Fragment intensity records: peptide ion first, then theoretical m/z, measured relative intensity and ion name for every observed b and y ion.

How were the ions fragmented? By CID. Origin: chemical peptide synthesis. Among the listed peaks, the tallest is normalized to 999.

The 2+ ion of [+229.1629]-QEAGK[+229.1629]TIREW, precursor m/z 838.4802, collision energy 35
358.229 = 200 = b1
486.798 = 67 = b5^2
487.271 = 759 = b2
490.241 = 80 = y3
531.319 = 13 = y6^2
537.321 = 93 = b6^2
558.308 = 107 = b3
559.830 = 67 = y7^2
593.863 = 186 = b7^2
595.348 = 333 = y8^2
603.325 = 107 = y4
615.330 = 53 = b4
659.869 = 93 = y9^2
671.914 = 453 = b8^2
704.373 = 107 = y5
736.435 = 999 = b9^2
972.588 = 133 = b5
1061.630 = 40 = y6
1073.635 = 53 = b6
1118.652 = 226 = y7
1186.720 = 53 = b7
1189.689 = 426 = y8
1318.732 = 226 = y9

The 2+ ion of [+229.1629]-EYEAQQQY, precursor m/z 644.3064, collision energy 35
310.140 = 219 = y2
359.213 = 73 = b1
438.198 = 219 = y3
522.276 = 98 = b2
566.257 = 98 = y4
637.294 = 49 = y5
651.319 = 268 = b3
722.356 = 366 = b4
766.337 = 49 = y6
850.414 = 999 = b5
929.400 = 24 = y7
978.473 = 658 = b6
1106.532 = 49 = b7

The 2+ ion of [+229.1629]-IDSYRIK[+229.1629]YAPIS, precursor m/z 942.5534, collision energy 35
316.187 = 30 = y3
343.254 = 30 = b1
458.281 = 210 = b2
545.313 = 20 = b3
667.913 = 190 = b7^2
670.400 = 40 = y9^2
708.377 = 30 = b4
713.916 = 539 = y10^2
749.445 = 400 = b8^2
771.430 = 290 = y11^2
784.964 = 639 = b9^2
833.490 = 509 = b10^2
864.478 = 190 = b5
890.032 = 999 = b11^2
907.545 = 60 = y6
977.562 = 30 = b6
1020.629 = 60 = y7
1176.730 = 30 = y8
1334.820 = 20 = b7
1339.794 = 30 = y9
1426.826 = 200 = y10
1497.883 = 40 = b8
1541.853 = 100 = y11
1568.920 = 120 = b9

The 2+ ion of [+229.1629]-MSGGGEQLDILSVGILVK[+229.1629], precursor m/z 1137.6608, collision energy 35
361.211 = 30 = b1
376.276 = 160 = y1
475.344 = 100 = y2
505.264 = 50 = b3
562.286 = 30 = b4
588.428 = 110 = y3
619.307 = 999 = b5
699.960 = 30 = y11^2
701.512 = 30 = y4
748.350 = 180 = b6
758.534 = 260 = y5
828.511 = 30 = y13^2
857.602 = 130 = y6
876.408 = 180 = b7
885.532 = 20 = y15^2
944.634 = 190 = y7
957.559 = 20 = y17^2
989.492 = 90 = b8
1057.718 = 210 = y8
1104.519 = 649 = b9
1170.802 = 270 = y9
1217.603 = 160 = b10
1285.829 = 120 = y10
1330.687 = 180 = b11
1398.913 = 50 = y11
1417.719 = 70 = b12
1516.788 = 60 = b13
1526.972 = 70 = y12
1573.809 = 60 = b14
1686.893 = 70 = b15
1713.036 = 10 = y14
1770.057 = 10 = y15
1799.977 = 60 = b16
1899.046 = 80 = b17
1914.111 = 20 = y17

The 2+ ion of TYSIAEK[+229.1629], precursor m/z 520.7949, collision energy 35
265.118 = 250 = b2
345.223 = 20 = y4^2
352.150 = 110 = b3
376.276 = 509 = y1
388.739 = 200 = y5^2
465.234 = 140 = b4
470.271 = 30 = y6^2
505.318 = 749 = y2
536.271 = 110 = b5
576.355 = 999 = y3
665.314 = 130 = b6
689.440 = 200 = y4
776.472 = 599 = y5

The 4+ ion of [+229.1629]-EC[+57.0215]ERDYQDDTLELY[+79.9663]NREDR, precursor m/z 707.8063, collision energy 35
230.449 = 30 = y5^3
288.148 = 20 = y4^2
290.146 = 200 = y2
345.170 = 60 = y5^2
359.213 = 50 = b1
402.697 = 50 = b4^2
419.188 = 50 = y3
429.862 = 10 = y9^3
460.211 = 210 = b5^2
463.545 = 20 = y10^3
466.685 = 40 = y6^2
501.887 = 20 = y11^3
519.243 = 60 = b2
523.227 = 440 = y7^2
540.230 = 20 = y12^3
541.742 = 60 = b6^2
575.290 = 20 = y4
582.916 = 20 = y13^3
587.748 = 40 = y8^2
605.772 = 190 = b7^2
637.270 = 60 = y14^3
644.290 = 230 = y9^2
648.286 = 110 = b3
663.285 = 789 = b8^2
675.613 = 310 = y15^3
689.333 = 260 = y5
694.814 = 380 = y10^2
720.799 = 739 = b9^2
727.646 = 80 = y16^3
752.327 = 240 = y11^2
770.661 = 40 = y17^3
771.322 = 350 = b10^2
804.387 = 130 = b4
809.841 = 80 = y12^2
824.004 = 40 = y18^3
827.864 = 180 = b11^2
847.026 = 889 = b17^3
873.870 = 50 = y13^2
885.369 = 460 = b18^3
892.386 = 999 = b12^2
919.414 = 50 = b5
932.362 = 100 = y6
948.928 = 130 = b13^2
955.402 = 110 = y14^2
1012.915 = 50 = y15^2
1045.446 = 60 = y7
1070.443 = 70 = b14^2
1082.477 = 30 = b6
1127.464 = 20 = b15^2
1174.489 = 30 = y8
1287.573 = 10 = y9

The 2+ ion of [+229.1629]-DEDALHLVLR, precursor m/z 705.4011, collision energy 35
288.203 = 50 = y2
345.197 = 170 = b1
375.753 = 20 = y6^2
387.271 = 50 = y3
455.727 = 659 = b6^2
468.785 = 10 = y8^2
474.240 = 120 = b2
500.355 = 80 = y4
512.269 = 390 = b7^2
533.306 = 50 = y9^2
561.803 = 270 = b8^2
589.267 = 999 = b3
618.345 = 80 = b9^2
637.414 = 170 = y5
660.304 = 190 = b4
750.498 = 90 = y6
773.388 = 390 = b5
821.536 = 989 = y7
910.447 = 130 = b6
936.562 = 170 = y8
1023.531 = 200 = b7
1065.605 = 210 = y9
1122.599 = 140 = b8
1235.683 = 150 = b9

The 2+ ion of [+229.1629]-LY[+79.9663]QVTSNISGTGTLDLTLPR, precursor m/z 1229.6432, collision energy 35
385.256 = 70 = y3
486.303 = 110 = y4
586.284 = 120 = b2
599.388 = 999 = y5
714.414 = 430 = y6
772.918 = 20 = y15^2
813.411 = 350 = b4
823.441 = 20 = y16^2
827.499 = 140 = y7
914.459 = 90 = b5
928.546 = 100 = y8
937.005 = 20 = y18^2
985.568 = 400 = y9
1001.491 = 70 = b6
1058.520 = 40 = y19^2
1086.615 = 170 = y10
1115.534 = 390 = b7
1143.637 = 450 = y11
1230.669 = 30 = y12
1315.650 = 50 = b9
1343.753 = 250 = y13
1372.671 = 60 = b10
1457.796 = 210 = y14
1473.719 = 30 = b11
1530.740 = 30 = b12
1544.828 = 340 = y15
1631.788 = 10 = b13
1645.875 = 390 = y16
1744.944 = 160 = y17
1859.899 = 420 = b15
1873.003 = 60 = y18
1972.983 = 70 = b16

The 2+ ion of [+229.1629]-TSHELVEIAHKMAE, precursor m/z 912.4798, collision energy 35
400.210 = 40 = y7^2
418.250 = 30 = b2
513.277 = 20 = b7^2
569.819 = 20 = b8^2
570.808 = 20 = y10^2
605.337 = 40 = b9^2
615.292 = 170 = y5
635.329 = 20 = y11^2
673.867 = 20 = b10^2
684.351 = 20 = b4
686.329 = 130 = y6
703.858 = 639 = y12^2
737.914 = 30 = b11^2
747.375 = 40 = y13^2
797.435 = 20 = b5
799.413 = 490 = y7
803.435 = 40 = b12^2
838.953 = 999 = b13^2
896.504 = 20 = b6
1025.547 = 280 = b7
1027.524 = 20 = y9
1138.631 = 130 = b8
1140.608 = 10 = y10
1209.668 = 350 = b9
1406.710 = 90 = y12
1676.899 = 20 = b13

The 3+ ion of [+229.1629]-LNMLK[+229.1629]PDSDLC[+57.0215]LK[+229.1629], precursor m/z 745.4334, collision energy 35
343.254 = 50 = b1
376.276 = 70 = y1
457.297 = 50 = b2
489.360 = 50 = y2
529.843 = 470 = b5^2
588.338 = 80 = b3
635.883 = 999 = b7^2
649.390 = 90 = y3
679.399 = 20 = b8^2
701.422 = 100 = b4
736.913 = 130 = b9^2
762.474 = 370 = y4
767.439 = 80 = y9^2
793.455 = 70 = b10^2
823.981 = 70 = y10^2
873.470 = 60 = b11^2
877.501 = 30 = y5
889.501 = 60 = y11^2
930.012 = 50 = b12^2
946.523 = 130 = y12^2
964.534 = 549 = y6
1058.680 = 40 = b5
1079.560 = 20 = y7
1176.613 = 220 = y8
1270.759 = 20 = b7
1472.818 = 10 = b9

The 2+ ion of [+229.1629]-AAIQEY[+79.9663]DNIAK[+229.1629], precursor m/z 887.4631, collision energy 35
301.207 = 200 = b1
372.244 = 410 = b2
376.276 = 340 = y1
447.313 = 330 = y2
485.328 = 480 = b3
560.397 = 130 = y3
613.387 = 290 = b4
674.440 = 999 = y4
742.430 = 250 = b5
789.467 = 100 = y5
985.459 = 80 = b6
1032.496 = 200 = y6
1100.486 = 829 = b7
1161.539 = 90 = y7
1214.529 = 120 = b8
1327.613 = 250 = b9
1398.650 = 300 = b10
1402.682 = 220 = y9
1473.719 = 180 = y10

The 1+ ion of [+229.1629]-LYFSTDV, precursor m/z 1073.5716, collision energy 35
343.254 = 190 = b1
506.318 = 490 = b2
653.386 = 480 = b3
731.325 = 20 = y6
740.418 = 380 = b4
841.466 = 240 = b5
956.493 = 999 = b6

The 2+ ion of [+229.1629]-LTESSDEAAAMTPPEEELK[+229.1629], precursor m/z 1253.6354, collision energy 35
376.276 = 20 = y1
444.302 = 20 = b2
489.360 = 50 = y2
573.345 = 50 = b3
618.402 = 40 = y3
660.377 = 10 = b4
747.409 = 70 = b5
862.436 = 260 = b6
876.488 = 30 = y5
967.467 = 10 = y16^2
973.540 = 90 = y6
991.478 = 160 = b7
1062.515 = 180 = b8
1070.593 = 999 = y7
1133.552 = 220 = b9
1171.641 = 290 = y8
1204.589 = 360 = b10
1302.681 = 120 = y9
1335.630 = 230 = b11
1373.718 = 140 = y10
1436.678 = 370 = b12
1444.755 = 90 = y11
1515.793 = 90 = y12
1644.835 = 100 = y13
1759.862 = 20 = y14
1846.894 = 20 = y15
1888.868 = 10 = b16
1933.926 = 30 = y16